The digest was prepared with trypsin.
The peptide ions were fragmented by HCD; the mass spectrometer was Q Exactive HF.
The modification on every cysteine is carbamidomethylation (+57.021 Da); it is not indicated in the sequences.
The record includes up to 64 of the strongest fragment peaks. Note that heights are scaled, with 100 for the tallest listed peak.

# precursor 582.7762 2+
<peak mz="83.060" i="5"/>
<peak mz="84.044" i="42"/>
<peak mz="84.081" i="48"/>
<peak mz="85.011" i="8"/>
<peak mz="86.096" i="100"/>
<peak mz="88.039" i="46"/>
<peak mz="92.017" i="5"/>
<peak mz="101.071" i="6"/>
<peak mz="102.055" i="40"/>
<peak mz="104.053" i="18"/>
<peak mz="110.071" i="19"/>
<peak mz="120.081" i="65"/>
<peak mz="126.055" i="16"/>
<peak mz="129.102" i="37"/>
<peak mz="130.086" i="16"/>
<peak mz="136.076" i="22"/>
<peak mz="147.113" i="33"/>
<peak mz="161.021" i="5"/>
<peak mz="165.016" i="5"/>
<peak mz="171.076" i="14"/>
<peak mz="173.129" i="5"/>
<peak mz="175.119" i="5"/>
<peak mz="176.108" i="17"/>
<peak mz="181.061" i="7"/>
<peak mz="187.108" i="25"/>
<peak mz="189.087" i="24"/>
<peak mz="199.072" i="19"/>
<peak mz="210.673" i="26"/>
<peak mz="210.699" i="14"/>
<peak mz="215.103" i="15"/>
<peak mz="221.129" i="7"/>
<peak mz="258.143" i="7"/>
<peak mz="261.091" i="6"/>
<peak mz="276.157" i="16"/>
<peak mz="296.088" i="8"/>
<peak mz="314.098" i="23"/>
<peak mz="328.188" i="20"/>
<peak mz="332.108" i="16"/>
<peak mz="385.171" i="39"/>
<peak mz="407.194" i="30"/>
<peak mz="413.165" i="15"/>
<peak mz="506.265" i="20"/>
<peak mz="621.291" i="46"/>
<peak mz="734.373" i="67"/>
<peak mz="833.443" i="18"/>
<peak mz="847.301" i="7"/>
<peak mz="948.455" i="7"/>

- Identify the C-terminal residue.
  Lysine [K].

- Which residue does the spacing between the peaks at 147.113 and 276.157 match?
  The two peaks differ by 129.044; this matches glutamate (E), residue mass 129.043.

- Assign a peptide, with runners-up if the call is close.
  ESDVIDVMEK, 0.99

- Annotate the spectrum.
  Imm-L/I (86.096); y6 (734.373); Imm-K-NH3 (84.081); Imm-D (88.039); y5 (621.291); Imm-E-H2O (84.044); a1 (102.055); y1-H2O (129.102); y1 (147.113); y3 (407.194); internal-DV-CO (187.108); a2 (189.087); b3-H2O (314.098); internal-DVI (328.188); y4 (506.265); b2-H2O (199.072); Imm-M (104.053); y7 (833.443); y2 (276.157); y1-NH3 (130.086); b3 (332.108); internal-DV (215.103); b4-H2O (413.165); y2-H2O (258.143); internal-ME (261.091)

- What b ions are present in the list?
  b3.

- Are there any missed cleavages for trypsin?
  No, none.

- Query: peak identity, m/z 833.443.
  The m/z 833.443 peak is y7, meaning the last 7 residues (VIDVMEK), charge 1+.